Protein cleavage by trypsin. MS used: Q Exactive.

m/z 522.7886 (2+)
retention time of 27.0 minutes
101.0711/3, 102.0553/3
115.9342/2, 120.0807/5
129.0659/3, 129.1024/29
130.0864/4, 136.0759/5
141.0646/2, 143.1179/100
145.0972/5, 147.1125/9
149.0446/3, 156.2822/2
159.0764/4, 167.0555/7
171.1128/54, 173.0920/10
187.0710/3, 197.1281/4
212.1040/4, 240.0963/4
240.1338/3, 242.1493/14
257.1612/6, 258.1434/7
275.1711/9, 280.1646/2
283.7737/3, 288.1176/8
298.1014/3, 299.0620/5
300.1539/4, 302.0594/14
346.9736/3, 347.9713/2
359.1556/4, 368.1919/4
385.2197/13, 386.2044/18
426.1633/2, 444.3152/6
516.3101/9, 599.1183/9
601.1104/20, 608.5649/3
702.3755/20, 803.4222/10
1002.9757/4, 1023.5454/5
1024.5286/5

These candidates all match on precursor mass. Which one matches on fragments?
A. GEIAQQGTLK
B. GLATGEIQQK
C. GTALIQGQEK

B, i.e. GLATGEIQQK. A count of matched b and y ions gives 3 for A, 7 for B and 3 for C.

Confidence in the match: high
Identified fragments:
mz,ion
101.0711,Q immonium
102.0553,E immonium
129.1024,y(1)-H2O
130.0864,y(1)-NH3
141.0646,int. TG-H2O
143.1179,a(2)
145.0972,int. AT-CO
147.1125,y(1)
159.0764,int. TG
171.1128,b(2)
173.0920,int. AT
187.0710,int. GE
242.1493,b(3)
257.1612,y(2)-H2O
258.1434,y(2)-NH3
275.1711,y(2)
288.1176,int. TGE
300.1539,int. GEI
359.1556,int. ATGE
385.2197,y(3)-H2O
386.2044,y(3)-NH3
516.3101,y(4)
702.3755,y(6)
803.4222,y(7)